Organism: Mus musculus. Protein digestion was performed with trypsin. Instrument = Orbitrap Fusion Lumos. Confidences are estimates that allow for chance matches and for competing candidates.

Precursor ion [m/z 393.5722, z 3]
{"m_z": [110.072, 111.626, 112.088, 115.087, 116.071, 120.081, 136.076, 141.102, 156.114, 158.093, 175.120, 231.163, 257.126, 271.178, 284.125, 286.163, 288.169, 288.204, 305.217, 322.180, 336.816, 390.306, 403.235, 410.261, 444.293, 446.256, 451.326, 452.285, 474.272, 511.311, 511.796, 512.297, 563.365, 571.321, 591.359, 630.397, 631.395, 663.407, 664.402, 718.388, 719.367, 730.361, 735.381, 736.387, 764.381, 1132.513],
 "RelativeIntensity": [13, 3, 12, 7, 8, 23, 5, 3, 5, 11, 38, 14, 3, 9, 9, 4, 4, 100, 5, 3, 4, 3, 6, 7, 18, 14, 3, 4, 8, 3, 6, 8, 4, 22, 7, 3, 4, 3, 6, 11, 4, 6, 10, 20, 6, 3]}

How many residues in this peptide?
Peptide length = 7 residues.

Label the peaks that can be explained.
175.12 y1; 288.20 y2; 403.24 y3; 474.27 y4; 571.32 y5; 286.16 y5²⁺; 718.39 y6; 231.16 b1²⁺; 446.26 b5²⁺; 158.09 y1-NH3; 271.18 y2-NH3; 591.36 b2-NH3; 284.13 int PAD; 112.09 imm. R-NH3; 120.08 imm. F; 305.22 intact tag

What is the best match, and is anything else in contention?
[+304.2071]-RFPADLR, probability 99%